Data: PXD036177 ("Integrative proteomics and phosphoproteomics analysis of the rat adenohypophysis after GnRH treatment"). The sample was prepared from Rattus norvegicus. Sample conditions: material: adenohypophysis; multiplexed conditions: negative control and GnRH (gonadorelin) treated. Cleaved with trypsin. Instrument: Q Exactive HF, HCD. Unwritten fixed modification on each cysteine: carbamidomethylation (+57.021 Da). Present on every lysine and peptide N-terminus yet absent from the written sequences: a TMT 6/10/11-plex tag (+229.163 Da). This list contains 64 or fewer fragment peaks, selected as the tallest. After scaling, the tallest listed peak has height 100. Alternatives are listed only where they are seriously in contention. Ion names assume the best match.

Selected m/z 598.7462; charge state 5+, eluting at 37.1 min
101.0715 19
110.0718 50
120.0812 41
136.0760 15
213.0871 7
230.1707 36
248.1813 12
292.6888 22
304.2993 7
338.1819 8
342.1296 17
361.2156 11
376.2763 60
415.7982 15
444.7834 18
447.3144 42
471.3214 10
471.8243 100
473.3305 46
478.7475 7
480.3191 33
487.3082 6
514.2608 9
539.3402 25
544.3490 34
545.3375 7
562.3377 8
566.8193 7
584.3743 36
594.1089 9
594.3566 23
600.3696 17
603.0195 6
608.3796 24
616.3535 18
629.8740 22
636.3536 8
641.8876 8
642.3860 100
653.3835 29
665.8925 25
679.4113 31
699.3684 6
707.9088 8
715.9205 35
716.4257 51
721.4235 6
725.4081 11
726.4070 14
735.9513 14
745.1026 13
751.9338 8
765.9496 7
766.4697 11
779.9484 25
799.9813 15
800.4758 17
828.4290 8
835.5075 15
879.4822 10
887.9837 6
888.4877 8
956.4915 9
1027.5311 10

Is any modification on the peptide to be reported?
No, there is none to report.

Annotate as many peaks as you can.
376.2763	y1 +K
473.3305	y2 +P
415.7982	y3²⁺ +K
480.3191	y4²⁺ +E
544.3490	y5²⁺ +Q
608.3796	y6²⁺ +Q
665.8925	y7²⁺ +D
471.8243	b4²⁺
642.3860	b7²⁺ +PED
715.9205	b8²⁺ +F
779.9484	b9²⁺ +Q
887.9837	b11²⁺ +TD
707.9088	y8-NH3²⁺
879.4822	b11-NH3²⁺
342.1296	internal-PED
487.3082	internal-EK
101.0715	Q immonium
120.0812	F immonium
230.1707	tag ion
716.4257	b8²⁺+i
888.4877	b11²⁺+i

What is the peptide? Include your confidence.
ELLKPEDFQTDQQEKPK (0.99)

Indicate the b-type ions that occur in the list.
b4, b7, b8, b9 and b11.

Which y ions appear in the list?
y1, y2, y3, y4, y5, y6 and y7.

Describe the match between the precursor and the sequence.
Error +0.1 ppm vs. calculated m/z 598.7461.

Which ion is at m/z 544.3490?
The annotation at m/z 544.3490 is y5²⁺, which stands for the last 5 residues (QEKPK), charge 2+.